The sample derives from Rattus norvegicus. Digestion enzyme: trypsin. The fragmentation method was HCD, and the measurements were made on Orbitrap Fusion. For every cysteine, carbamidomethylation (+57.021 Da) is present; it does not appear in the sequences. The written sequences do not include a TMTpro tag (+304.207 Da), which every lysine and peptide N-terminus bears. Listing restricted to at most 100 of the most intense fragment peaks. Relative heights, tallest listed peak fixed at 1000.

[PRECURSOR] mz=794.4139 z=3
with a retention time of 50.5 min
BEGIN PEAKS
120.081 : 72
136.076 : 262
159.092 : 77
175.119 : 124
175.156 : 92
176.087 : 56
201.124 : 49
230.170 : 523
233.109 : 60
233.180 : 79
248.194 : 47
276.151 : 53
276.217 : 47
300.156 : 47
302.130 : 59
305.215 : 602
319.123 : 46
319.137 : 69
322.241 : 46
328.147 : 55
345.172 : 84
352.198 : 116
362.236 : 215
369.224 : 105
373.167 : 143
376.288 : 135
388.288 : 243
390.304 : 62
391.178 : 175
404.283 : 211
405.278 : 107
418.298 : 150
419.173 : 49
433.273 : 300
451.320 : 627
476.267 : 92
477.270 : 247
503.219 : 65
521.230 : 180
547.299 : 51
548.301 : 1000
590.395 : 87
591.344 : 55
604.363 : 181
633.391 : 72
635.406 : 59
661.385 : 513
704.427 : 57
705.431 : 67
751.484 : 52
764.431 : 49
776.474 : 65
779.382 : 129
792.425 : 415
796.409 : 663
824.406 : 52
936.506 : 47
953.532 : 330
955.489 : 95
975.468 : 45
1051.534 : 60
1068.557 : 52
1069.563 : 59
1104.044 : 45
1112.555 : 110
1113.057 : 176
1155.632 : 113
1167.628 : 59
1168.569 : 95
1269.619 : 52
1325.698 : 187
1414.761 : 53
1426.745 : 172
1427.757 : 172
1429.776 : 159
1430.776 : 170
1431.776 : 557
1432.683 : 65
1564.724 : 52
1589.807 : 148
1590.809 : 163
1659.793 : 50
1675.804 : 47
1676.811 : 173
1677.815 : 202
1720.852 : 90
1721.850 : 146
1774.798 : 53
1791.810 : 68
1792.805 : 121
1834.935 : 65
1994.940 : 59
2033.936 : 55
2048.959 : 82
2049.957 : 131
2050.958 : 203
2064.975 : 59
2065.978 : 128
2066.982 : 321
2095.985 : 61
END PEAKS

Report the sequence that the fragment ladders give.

Neutral precursor mass: 2380.220 Da, from m/z 794.4139 at charge 3+.

Reading the y ions from the C-terminus, with water plus a proton (19.018) as the start:
y1 451.320: +432.302 = K(+304.21)
y ion 953.532: +502.212 = an unread stretch
y ion 1068.557: +115.025 = D
y ion 1167.628: +99.071 = V
y ion 1325.698: +158.070 = a gap that may be A + S, or G + T (this step gives no order)
y ion 1426.745: +101.047 = T
y ion 1589.807: +163.062 = Y
y ion 1720.852: +131.045 = M
Subtract the last y ion from the whole peptide (MH+): 660.38 = an unread stretch

b fragments, read from the N-terminus, starting with one proton (1.007):
b1 362.236: +361.229 = G with the terminal +304.21
b2 433.273: +71.037 = A
b3 548.301: +115.028 = D
b4 661.385: +113.084 = L/I
b5 792.425: +131.040 = M
b6 955.489: +163.064 = Y
b ion 1774.798: +819.309 = an unread stretch
Between the last b ion and the whole peptide (MH+ - H2O): 588.42 = a gap that may be K(+304.21) + R (this step gives no order)

From b 1774.798, y 953.532 and the neutral mass: 346.10 = a gap that may be C(+57.02) + W (this step gives no order)
From b 1774.798, y 451.320 and the neutral mass: 156.12 = R

That gives GADLMYT<gap 158.070>VD<gap 346.10>RK; these steps do not settle the rest. Mass does not tell L from I, so L stands for either.

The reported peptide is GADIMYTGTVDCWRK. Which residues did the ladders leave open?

GT weighs 158.069, for the gap of 158.070.
C[+57.0215]W weighs 346.110, for the gap of 346.10.
The peptide's calculated mass is 2380.216 Da.

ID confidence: 99%
Fragment assignments: 136.08 is imm Y, 159.09 is imm W, 300.16 is ADI internal, 305.22 is intact tag, 362.24 is b1, 405.28 is a2, 433.27 is b2, 451.32 is y1, 477.27 is y4^2+, 503.22 is CWR internal, 548.30 is b3, 590.40 is y2-NH3, 633.39 is a4, 661.39 is b4, 764.43 is a5, 776.47 is y3-NH3, 792.43 is b5, 936.51 is y4-NH3, 953.53 is y4, 955.49 is b6, 1051.53 is y5-NH3, 1068.56 is y5, 1069.56 is y5 isotope, 1167.63 is y6, 1325.70 is y8, 1426.75 is y9, 1427.76 is y9 isotope, 1589.81 is y10, 1590.81 is y10 isotope, 1720.85 is y11, 1721.85 is y11 isotope, 1774.80 is b13